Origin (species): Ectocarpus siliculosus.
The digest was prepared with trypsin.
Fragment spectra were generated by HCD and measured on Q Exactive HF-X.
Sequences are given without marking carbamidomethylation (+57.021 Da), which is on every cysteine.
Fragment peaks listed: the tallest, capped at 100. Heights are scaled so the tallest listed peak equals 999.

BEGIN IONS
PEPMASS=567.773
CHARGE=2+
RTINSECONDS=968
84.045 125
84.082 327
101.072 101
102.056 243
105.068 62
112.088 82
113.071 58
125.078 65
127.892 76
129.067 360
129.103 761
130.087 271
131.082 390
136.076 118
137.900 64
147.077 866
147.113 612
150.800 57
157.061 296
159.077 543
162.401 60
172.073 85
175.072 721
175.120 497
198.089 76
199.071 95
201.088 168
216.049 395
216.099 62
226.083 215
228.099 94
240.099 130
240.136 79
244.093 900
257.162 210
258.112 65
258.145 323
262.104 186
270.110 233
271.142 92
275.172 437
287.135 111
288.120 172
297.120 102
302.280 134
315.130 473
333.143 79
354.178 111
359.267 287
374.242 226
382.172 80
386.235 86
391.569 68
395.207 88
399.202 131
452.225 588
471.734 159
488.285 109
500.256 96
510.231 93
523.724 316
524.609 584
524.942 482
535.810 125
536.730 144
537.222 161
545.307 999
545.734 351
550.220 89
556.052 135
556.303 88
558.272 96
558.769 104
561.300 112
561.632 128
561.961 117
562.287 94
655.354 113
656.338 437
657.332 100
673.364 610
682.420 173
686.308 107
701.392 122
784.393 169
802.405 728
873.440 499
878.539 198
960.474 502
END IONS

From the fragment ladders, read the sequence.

Converting the precursor at m/z 567.773 (2+) to neutral mass gives 1133.531 Da.

y-ion ladder, read starting at the C-terminus, from H2O plus a proton (19.018):
y1 147.113: +128.095 = K
y2 275.172: +128.059 = Q
y3 374.242: +99.070 = V
y4 488.285: +114.043 = N
y5 545.307: +57.022 = G
y6 673.364: +128.057 = Q
y7 802.405: +129.041 = E
y8 873.440: +71.035 = A
y9 960.474: +87.034 = S
Delta (MH+ - last y): 174.06 = possibly S + S

Beginning at a proton (1.007), read the b ions from the N-terminus:
b2 175.072: +174.065 = possibly S + S
b3 262.104: +87.032 = S
b4 333.143: +71.039 = A

Reading, N- to C-terminus: [174.065 Da]SAEQGNVQK (unresolved stretches are given as masses).

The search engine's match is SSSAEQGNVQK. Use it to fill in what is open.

SS accounts for the 174.065 gap (calc. 174.064).
Peptide mass: 1133.531 Da (calculated).

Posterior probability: 99%
What each peak is: [(147.113, "y1"), (275.172, "y2"), (374.242, "y3"), (488.285, "y4"), (545.307, "y5"), (673.364, "y6"), (802.405, "y7"), (873.440, "y8"), (960.474, "y9"), (175.072, "b2"), (262.104, "b3"), (333.143, "b4"), (129.103, "y1-H2O"), (130.087, "y1-NH3"), (257.162, "y2-H2O"), (258.145, "y2-NH3"), (656.338, "y6-NH3"), (784.393, "y7-H2O"), (471.734, "y9-H2O++"), (157.061, "b2-H2O"), (244.093, "b3-H2O"), (315.130, "b4-H2O"), (147.077, "a2"), (558.769, "prec-H2O++"), (131.082, "int(SA-CO)"), (159.077, "int(SA)"), (172.073, "int(GN)"), (201.088, "int(AE)"), (270.110, "int(SAE-H2O)"), (271.142, "int(GNV)"), (288.120, "int(SAE)"), (399.202, "int(QGNV)"), (84.045, "imm E-H2O"), (84.082, "imm K-NH3"), (101.072, "imm Q"), (102.056, "imm E")]